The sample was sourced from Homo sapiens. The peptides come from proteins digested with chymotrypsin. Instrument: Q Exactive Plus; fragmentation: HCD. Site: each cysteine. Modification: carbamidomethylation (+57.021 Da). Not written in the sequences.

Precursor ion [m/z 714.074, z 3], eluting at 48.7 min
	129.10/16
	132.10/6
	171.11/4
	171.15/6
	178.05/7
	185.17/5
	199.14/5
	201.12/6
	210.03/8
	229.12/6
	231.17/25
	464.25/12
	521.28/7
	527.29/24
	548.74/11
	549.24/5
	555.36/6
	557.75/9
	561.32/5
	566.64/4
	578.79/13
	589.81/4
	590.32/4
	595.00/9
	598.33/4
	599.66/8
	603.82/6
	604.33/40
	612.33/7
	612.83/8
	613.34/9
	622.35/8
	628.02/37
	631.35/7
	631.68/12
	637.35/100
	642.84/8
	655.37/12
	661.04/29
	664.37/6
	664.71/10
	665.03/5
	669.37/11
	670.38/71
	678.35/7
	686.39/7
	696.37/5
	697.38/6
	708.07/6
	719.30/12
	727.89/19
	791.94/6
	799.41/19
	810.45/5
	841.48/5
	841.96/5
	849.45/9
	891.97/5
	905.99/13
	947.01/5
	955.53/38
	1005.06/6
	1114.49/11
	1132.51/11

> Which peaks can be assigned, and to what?
132.10 is y1 +L | 231.17 is y2 +V | 613.34 is b5 | 799.41 is b7 +AD | 464.25 is b8^2 +K | 521.28 is b9^2 +N | 578.79 is b10^2 +D | 642.84 is b11^2 +K | 678.35 is b12^2 +A | 727.89 is b13^2 +V | 791.94 is b14^2 +K | 849.45 is b15^2 +D | 905.99 is b16^2 +L | 955.53 is b17^2 +V | 1005.06 is b18^2 +V | 947.01 is b17-NH3^2 | 708.07 is parent-H2O^3

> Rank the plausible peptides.
RQKAEADKNDKAVKDLVVL [very strong]

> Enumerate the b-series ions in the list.
b5, b7, b8, b9, b10, b11, b12, b13, b14, b15, b16, b17 and b18.

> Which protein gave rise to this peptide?
Heat shock protein HSP 90-beta (HSP90AB1, P08238), residues 639 to 657 (not unique: other genes encoding it, 1).